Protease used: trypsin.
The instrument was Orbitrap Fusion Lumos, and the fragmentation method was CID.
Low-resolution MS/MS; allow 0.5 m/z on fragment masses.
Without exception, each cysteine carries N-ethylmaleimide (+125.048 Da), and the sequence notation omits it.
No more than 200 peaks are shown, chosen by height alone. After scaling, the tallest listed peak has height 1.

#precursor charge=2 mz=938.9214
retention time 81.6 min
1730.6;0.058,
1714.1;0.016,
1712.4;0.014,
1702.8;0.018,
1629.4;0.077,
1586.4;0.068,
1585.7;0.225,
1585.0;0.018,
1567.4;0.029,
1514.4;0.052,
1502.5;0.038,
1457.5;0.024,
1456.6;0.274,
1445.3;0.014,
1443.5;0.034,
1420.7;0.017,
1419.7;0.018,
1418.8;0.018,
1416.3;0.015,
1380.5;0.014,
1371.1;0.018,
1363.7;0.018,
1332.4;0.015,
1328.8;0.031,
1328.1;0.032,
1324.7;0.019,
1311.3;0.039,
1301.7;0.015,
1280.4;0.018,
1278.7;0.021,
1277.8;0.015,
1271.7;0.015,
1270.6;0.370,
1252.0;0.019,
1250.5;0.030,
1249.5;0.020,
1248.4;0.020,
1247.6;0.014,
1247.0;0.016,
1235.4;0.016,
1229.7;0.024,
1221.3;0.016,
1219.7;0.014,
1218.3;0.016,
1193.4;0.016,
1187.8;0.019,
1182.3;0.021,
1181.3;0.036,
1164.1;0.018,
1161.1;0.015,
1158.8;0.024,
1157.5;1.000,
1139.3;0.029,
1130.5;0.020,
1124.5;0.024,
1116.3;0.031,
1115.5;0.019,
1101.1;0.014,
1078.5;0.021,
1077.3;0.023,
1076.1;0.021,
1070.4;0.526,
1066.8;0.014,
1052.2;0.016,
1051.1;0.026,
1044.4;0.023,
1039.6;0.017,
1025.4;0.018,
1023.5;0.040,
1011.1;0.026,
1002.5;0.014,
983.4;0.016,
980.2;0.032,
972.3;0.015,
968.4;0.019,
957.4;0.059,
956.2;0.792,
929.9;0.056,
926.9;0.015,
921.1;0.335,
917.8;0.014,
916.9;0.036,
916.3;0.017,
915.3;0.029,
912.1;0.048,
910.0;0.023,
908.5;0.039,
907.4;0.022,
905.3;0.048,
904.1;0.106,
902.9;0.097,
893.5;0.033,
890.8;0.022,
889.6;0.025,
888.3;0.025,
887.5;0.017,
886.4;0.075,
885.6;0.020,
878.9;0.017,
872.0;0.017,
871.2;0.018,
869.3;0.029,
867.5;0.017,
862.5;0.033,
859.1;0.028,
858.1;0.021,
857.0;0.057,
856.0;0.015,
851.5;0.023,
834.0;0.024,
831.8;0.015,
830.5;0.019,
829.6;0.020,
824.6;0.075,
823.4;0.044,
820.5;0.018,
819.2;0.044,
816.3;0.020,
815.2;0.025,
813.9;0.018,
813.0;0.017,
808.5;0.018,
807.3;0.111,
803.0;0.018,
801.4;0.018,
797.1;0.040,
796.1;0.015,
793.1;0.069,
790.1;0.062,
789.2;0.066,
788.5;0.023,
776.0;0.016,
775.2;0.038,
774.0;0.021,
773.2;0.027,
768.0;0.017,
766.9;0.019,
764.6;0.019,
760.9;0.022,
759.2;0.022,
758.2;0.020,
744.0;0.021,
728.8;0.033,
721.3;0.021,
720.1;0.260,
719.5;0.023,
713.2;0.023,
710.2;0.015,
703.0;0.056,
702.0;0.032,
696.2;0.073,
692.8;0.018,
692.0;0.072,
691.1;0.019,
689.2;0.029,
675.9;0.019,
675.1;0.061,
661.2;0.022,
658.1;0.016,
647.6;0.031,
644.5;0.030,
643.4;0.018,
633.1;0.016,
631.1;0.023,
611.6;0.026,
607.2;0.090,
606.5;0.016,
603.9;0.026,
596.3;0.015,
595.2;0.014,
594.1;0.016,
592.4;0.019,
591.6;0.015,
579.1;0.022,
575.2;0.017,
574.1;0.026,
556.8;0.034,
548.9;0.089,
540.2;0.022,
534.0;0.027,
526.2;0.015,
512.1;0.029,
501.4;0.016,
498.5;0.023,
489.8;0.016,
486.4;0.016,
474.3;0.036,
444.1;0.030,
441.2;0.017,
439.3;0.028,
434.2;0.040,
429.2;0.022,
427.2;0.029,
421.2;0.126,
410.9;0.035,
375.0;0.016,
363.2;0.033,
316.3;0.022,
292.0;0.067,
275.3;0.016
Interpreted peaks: 292.0 [b2] | 363.2 [y3] | 421.2 [b3] | 434.2 [y4] | 548.9 [y5] | 607.2 [b4] | 696.2 [y6] | 720.1 [b5] | 721.3 [b5 M+1] | 789.2 [b6-H2O] | 807.3 [b6] | 808.5 [b6 M+1] | 904.1 [b7-NH3] | 921.1 [b7] | 956.2 [y8] | 957.4 [y8 M+1] | 1070.4 [y9] | 1139.3 [y10-H2O] | 1157.5 [y10] | 1181.3 [b9] | 1182.3 [b9 M+1] | 1270.6 [y11] | 1271.7 [y11 M+1] | 1443.5 [b11] | 1456.6 [y12] | 1457.5 [y12 M+1] | 1514.4 [b12] | 1585.7 [y13] | 1730.6 [b14]
Interpretation: YQEWLSNPYFDADTK
Estimated confidence: near certain, 99%
Runners-up: -
PTMs: none
Molecular formula: C87H117N19O28
Cleavages seen: 11 of 14
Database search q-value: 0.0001
Observed mass: 1875.828 Da